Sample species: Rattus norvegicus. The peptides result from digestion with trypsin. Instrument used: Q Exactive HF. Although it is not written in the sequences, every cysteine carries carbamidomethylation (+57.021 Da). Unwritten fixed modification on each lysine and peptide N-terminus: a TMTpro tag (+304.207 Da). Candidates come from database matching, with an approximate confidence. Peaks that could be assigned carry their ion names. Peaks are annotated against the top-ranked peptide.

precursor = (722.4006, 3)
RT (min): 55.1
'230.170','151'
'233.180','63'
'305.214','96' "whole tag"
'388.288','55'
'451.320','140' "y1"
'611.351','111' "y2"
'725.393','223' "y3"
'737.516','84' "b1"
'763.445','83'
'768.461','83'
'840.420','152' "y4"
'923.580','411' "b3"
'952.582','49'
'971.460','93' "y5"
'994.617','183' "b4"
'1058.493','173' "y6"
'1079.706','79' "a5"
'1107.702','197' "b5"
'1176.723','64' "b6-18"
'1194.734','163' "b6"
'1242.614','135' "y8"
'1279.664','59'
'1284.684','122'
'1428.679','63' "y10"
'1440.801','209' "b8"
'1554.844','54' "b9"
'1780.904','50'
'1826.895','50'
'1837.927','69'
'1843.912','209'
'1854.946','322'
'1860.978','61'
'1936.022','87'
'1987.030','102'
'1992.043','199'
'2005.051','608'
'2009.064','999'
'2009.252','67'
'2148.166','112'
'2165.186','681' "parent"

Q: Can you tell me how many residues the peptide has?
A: 11 residues.

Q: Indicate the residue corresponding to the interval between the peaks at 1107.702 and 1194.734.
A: Gap 87.032: serine (S), residue mass 87.032.

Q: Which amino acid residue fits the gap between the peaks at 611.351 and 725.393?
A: Peak-to-peak difference 114.042; matches asparagine (N), residue mass 114.043.

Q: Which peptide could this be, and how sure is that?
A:
1) KADALSMDNCK	99%